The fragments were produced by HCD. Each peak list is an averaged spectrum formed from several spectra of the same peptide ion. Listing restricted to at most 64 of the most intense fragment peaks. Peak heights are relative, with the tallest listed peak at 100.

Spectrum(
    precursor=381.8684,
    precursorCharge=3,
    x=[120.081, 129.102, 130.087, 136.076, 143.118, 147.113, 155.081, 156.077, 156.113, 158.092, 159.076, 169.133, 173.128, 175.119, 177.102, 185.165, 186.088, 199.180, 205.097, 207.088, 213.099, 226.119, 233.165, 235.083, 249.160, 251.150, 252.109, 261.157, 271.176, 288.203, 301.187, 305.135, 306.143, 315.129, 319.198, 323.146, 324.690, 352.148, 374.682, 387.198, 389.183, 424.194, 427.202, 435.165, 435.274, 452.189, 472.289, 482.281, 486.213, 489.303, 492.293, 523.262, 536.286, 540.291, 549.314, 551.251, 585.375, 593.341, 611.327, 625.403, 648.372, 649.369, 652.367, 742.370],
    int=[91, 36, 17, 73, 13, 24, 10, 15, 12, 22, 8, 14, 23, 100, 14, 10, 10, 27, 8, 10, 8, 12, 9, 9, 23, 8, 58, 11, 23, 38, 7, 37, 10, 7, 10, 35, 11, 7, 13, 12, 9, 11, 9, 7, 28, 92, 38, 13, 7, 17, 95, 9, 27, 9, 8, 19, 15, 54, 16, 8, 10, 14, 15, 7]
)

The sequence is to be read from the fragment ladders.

The precursor sits at m/z 381.8684 with charge 3+, so the neutral mass is 1142.583 Da.

y series | from C-terminus | start H2O + H+ (19.018):
y1 175.119: +156.101 = R
y2 288.203: +113.084 = L/I
y3 435.274: +147.071 = F
y4 492.293: +57.019 = G
y5 593.341: +101.048 = T
Subtracting the last y ion from MH+: 550.25 = a gap (residues unknown)

Reading the b ions from the N-terminus, with a proton (1.007) as the start:
b2 252.109: +251.102 = a gap that fits H + N (order open)
b3 323.146: +71.037 = A
b4 452.189: +129.043 = E

Given the precursor mass, the b ion at 452.189 and the y ion at 593.341 break bonds that are 99.07 apart: V

So far the sequence reads (251.102 Da)AEVTGFLR, with masses in place of the unread parts. L = Leu or Ile.

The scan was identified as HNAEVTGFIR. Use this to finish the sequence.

HN weighs 251.102, for the gap of 251.102.
Peptide mass: 1142.583 Da (calculated).

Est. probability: 0.99
Labelled peaks: 120.081: imm(F); 158.092: y1-NH3; 159.076: TG internal; 175.119: y1; 177.102: GF-CO internal; 186.088: NA internal; 205.097: GF internal; 233.165: FI-CO internal; 235.083: b2-NH3; 252.109: b2; 261.157: FI internal; 271.176: y2-NH3; 288.203: y2; 305.135: b3-H2O; 306.143: TGF internal; 315.129: NAE internal; 323.146: b3; 424.194: a4; 435.165: b4-NH3; 435.274: y3; 452.189: b4; 492.293: y4; 593.341: y5